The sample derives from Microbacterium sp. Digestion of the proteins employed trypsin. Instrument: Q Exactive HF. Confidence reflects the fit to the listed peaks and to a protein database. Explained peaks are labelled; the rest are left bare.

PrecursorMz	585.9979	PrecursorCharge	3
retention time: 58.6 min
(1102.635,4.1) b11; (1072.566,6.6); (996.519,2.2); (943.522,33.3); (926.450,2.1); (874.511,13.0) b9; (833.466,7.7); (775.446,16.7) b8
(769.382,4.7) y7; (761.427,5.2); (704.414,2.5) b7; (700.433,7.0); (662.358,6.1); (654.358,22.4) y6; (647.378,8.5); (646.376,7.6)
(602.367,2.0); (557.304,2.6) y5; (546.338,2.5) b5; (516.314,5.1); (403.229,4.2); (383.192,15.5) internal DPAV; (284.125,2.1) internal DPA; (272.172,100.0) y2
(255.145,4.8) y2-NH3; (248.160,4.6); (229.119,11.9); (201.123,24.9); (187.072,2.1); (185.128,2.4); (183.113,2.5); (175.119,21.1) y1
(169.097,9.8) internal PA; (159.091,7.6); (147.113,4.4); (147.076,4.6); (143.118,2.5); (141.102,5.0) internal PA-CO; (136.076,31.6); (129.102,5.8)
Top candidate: LPVHVSAAVLDPAVDPR
Estimated confidence: medium
Not ruled out: IPVHVSAAVLDPAVDPR (very low)
Mass alone cannot separate the I and L versions.
Probable second peptide in the scan: VEGGELALLDR, charge 2, m/z 586.32; its peaks: b2 229.119, y3 403.229, y4 516.314, y6 700.433, y9 943.522, y10 1072.566